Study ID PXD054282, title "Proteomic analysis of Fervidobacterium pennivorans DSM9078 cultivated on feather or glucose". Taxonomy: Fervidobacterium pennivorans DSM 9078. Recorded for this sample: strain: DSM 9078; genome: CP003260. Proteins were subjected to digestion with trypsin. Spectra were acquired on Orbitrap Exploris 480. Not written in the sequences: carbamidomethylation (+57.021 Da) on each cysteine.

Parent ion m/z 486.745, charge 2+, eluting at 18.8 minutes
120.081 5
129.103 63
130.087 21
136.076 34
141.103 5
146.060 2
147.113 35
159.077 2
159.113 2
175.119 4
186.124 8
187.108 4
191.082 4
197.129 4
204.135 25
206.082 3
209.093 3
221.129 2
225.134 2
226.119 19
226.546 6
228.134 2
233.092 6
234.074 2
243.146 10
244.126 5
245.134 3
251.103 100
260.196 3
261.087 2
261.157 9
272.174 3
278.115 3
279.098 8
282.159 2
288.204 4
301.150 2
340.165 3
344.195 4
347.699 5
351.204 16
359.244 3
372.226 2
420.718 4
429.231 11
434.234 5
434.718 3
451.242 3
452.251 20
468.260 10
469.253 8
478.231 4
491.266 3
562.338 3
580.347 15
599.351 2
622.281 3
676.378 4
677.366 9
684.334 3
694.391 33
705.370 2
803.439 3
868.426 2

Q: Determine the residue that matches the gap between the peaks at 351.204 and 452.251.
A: The gap comes to 101.047. The residue that fits is threonine (T), residue mass 101.048.

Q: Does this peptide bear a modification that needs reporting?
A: None to report.

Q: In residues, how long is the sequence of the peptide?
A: The peptide is 8 residues long.

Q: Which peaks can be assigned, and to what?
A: y1 +K at 147.113, y2 +G at 204.135, y3 +F at 351.204, y4 +T at 452.251, y5 +K at 580.347, y6 +N at 694.391, y6^2 at 347.699, y7^2 +Y at 429.231, b2 +DY at 279.098, b5 +NKT at 622.281, y1-H2O at 129.103, y1-NH3 at 130.087, y2-H2O at 186.124, y2-NH3 at 187.108, y5-H2O at 562.338, y6-H2O at 676.378, y6-NH3 at 677.366, y7-NH3^2 at 420.718, b2-H2O at 261.087, a2 at 251.103, parent-NH3^2 at 478.231, NK internal at 243.146, YN internal at 278.115, NKT internal at 344.195, NKTF internal at 491.266, F immonium at 120.081, Y immonium at 136.076

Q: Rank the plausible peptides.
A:
1. DYNKTFGK (0.99)

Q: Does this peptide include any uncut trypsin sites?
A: The peptide has 1, after K4.

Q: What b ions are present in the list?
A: b2 and b5.

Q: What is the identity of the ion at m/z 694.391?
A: m/z 694.391 is y6: the last 6 residues (NKTFGK), charge 1+.

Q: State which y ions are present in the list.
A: y1, y2, y3, y4, y5, y6 and y7.